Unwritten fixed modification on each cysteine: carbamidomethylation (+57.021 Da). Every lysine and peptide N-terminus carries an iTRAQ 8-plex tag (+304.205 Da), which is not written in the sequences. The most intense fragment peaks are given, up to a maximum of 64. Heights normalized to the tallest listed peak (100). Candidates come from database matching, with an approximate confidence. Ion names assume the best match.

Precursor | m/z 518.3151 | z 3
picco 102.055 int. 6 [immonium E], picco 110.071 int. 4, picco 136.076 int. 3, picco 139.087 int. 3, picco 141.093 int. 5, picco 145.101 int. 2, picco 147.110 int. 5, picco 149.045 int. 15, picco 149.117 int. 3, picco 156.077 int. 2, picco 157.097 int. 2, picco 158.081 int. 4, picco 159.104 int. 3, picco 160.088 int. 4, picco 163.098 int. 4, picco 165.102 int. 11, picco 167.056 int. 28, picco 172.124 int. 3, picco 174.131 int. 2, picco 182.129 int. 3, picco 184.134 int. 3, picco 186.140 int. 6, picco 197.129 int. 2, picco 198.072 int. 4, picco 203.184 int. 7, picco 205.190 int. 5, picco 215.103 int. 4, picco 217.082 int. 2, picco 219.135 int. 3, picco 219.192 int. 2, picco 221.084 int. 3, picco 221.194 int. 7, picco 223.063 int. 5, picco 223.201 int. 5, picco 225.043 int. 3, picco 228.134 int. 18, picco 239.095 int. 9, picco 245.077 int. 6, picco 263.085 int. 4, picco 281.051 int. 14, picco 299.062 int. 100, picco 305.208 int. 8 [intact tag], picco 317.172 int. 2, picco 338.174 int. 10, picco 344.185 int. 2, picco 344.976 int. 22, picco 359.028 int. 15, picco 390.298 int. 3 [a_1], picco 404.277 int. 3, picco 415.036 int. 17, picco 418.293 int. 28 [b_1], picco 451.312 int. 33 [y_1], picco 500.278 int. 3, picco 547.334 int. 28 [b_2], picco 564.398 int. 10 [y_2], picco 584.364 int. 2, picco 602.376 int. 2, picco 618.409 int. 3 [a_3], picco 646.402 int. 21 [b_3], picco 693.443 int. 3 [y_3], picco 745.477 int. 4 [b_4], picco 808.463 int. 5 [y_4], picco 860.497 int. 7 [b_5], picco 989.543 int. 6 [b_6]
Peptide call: LEVVDELK
P(correct): 99%
Mods: only the fixed ones
Elemental formula: C56[13C]14H121N15[15N]2O21
Precursor error: -6.3 ppm
Explained intensity: 29%
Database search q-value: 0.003
Measured neutral mass: 1551.923 Da
Order not fixed by the main ion series: none

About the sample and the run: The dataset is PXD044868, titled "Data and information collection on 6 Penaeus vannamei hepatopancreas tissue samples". Sample organism: Penaeus vannamei. Sample details: material: hepatopancreas; treatment: white spot syndrome virus infection; time: 12 h post infection. The enzyme used for digestion was trypsin. The instrument was Q Exactive HF.